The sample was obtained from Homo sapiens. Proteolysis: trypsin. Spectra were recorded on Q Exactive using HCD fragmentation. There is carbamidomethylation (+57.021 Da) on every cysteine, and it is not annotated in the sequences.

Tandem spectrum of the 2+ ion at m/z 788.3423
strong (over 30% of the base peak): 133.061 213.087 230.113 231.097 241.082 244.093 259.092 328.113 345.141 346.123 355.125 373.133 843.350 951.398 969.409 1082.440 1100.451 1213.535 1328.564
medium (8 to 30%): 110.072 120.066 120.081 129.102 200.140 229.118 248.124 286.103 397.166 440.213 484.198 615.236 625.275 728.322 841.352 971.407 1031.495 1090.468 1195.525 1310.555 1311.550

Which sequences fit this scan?
EENLSMHQMLDQT
Match confidence: 99%
Lower-ranked matches: nothing close

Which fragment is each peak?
{"y1": 120.066, "y2": 248.124, "y9": 1090.468, "b2": 259.092, "b3": 373.133, "b7": 841.352, "b8": 969.409, "b9": 1100.451, "b10": 1213.535, "b11": 1328.564, "y2-H2O": 230.113, "y3-NH3": 346.123, "b2-H2O": 241.082, "b3-H2O": 355.125, "b8-H2O": 951.398, "b9-H2O": 1082.440, "b10-H2O": 1195.525, "b11-H2O": 1310.555, "a2": 231.097, "a3": 345.141, "internal-LD": 229.118, "internal-EN": 244.093, "internal-MHQ": 397.166, "internal-SMHQ": 484.198, "H immonium": 110.072, "b11-H2O M+1": 1311.550}